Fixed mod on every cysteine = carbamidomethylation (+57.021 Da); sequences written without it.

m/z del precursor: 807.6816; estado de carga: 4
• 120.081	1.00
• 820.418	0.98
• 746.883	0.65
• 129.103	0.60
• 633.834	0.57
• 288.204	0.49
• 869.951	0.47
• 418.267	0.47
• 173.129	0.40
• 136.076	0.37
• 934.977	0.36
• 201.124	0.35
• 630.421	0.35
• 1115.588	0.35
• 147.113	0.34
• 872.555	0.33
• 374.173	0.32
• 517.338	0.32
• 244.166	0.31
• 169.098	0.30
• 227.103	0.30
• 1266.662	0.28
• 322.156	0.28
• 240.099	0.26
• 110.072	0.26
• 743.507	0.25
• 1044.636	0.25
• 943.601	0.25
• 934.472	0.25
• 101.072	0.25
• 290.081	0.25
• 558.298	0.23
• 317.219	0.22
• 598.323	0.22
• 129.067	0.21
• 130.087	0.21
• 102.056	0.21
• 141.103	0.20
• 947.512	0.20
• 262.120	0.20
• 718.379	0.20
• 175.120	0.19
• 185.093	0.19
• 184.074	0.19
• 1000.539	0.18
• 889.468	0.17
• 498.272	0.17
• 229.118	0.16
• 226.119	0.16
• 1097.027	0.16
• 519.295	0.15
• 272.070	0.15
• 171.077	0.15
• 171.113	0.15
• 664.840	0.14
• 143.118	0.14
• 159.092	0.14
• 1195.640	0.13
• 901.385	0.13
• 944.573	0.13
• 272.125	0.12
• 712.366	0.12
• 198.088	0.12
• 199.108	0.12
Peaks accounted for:
| m/z | ion |
|---|---|
| 147.113 | y1 +K |
| 317.219 | y3 +GI |
| 418.267 | y4 +T |
| 517.338 | y5 +V |
| 630.421 | y6 +L |
| 743.507 | y7 +I |
| 872.555 | y8 +E |
| 1044.636 | y10 +TA |
| 498.272 | b8²⁺ |
| 1195.640 | b10 +AE |
| 598.323 | b10²⁺ |
| 1266.662 | b11 +A |
| 633.834 | b11²⁺ |
| 746.883 | b13²⁺ +PE |
| 820.418 | b14²⁺ +F |
| 869.951 | b15²⁺ +V |
| 934.472 | b16²⁺ +E |
| 129.103 | y1-H2O |
| 130.087 | y1-NH3 |
| 201.124 | y4-NH3²⁺ |
| 141.103 | int. AP-CO |
| 143.118 | int. GI-CO |
| 169.098 | int. AP |
| 171.113 | int. GI |
| 199.108 | int. PE-CO |
| 227.103 | int. PE |
| 229.118 | int. VE |
| 272.125 | int. AEA |
| 374.173 | int. PEF |
| 101.072 | Q immonium |
| 102.056 | E immonium |
| 110.072 | H immonium |
| 120.081 | F immonium |
| 934.977 | b16²⁺+i |
Best hit: TDKFRPIHAEAPEFVEQSTTAEILVTGIK
Confidence: very high, 99%
Molecular formula: C145H231N37O46
Calculated mass: 3226.6874 Da
Precursor error: +3.1 ppm
Bonds covered: 15 of 28
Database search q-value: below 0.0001
Taxon: Neurospora crassa
Order not shown by the fragments: T1-H8, A9-E10, P12-E13, Q17-T19, T20-A21, G27-I28

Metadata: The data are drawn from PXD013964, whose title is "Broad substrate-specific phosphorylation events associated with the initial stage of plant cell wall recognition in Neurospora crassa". The origin of the sample is Neurospora crassa. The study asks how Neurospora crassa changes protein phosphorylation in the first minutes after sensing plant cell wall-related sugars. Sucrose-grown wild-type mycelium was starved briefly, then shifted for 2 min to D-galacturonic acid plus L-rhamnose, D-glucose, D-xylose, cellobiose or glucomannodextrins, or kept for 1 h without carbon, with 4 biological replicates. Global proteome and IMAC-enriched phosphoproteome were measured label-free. Proteins were proteolysed with trypsin. Measurements were performed with Q Exactive as the instrument.